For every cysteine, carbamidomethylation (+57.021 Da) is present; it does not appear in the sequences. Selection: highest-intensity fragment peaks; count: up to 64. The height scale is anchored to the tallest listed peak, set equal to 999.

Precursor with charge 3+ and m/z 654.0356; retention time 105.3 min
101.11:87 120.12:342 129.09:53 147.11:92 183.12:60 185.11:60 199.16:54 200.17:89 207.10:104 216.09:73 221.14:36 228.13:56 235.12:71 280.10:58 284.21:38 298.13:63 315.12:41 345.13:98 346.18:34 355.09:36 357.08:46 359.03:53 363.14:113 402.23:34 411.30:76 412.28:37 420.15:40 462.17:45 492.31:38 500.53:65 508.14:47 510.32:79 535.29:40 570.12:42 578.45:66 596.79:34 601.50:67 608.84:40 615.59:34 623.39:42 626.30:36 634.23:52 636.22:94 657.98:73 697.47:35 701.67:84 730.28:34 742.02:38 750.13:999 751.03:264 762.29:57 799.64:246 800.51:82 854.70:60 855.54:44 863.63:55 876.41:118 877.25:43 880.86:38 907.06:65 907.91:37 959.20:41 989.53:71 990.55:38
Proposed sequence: FSQVPSILVLNKVDCLK, probability 0.99
PTMs: only the fixed ones
Monoisotopic mass: 1959.0863 Da
Mass error: -0.7 ppm
Explained intensity: 56%
Backbone bonds with an ion: 13 of 16
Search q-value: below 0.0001
From protein: GTPase Era, mitochondrial (Eral1, Q9CZU4)
Residues the ladder does not order: L8-V9, N11-K12, C15-L16
Fragment assignments: 120.12 = Imm-F; 129.09 = y1-18; 147.11 = y1; 207.10 = a2; 235.12 = b2; 345.13 = b3-18; 363.14 = b3; 402.23 = y3-18; 420.15 = y3; 462.17 = b4; 535.29 = y4; 601.50 = y10^2+; 634.23 = y5; 657.98 = y11^2+; 701.67 = y12^2+; 750.13 = y13^2+; 799.64 = y14^2+; 863.63 = y15^2+; 876.41 = y7; 877.25 = y7 13C; 907.06 = y16^2+; 989.53 = y8; 990.55 = y8 13C

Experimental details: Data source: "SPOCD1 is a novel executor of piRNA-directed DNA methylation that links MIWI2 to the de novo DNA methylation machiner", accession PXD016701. The sample comes from Mus musculus. Recorded for this sample: material: foetal testis; time: embryonic day 16.5; genotype: Spocd1 HA-tagged (Spocd1HA/+); treatment: benzonase; extract: anti-HA immunoprecipitation. The enzyme used for digestion was trypsin. Recorded with HCD fragmentation (instrument: Orbitrap Fusion Lumos). Low-resolution MS/MS; allow 0.5 m/z on fragment masses.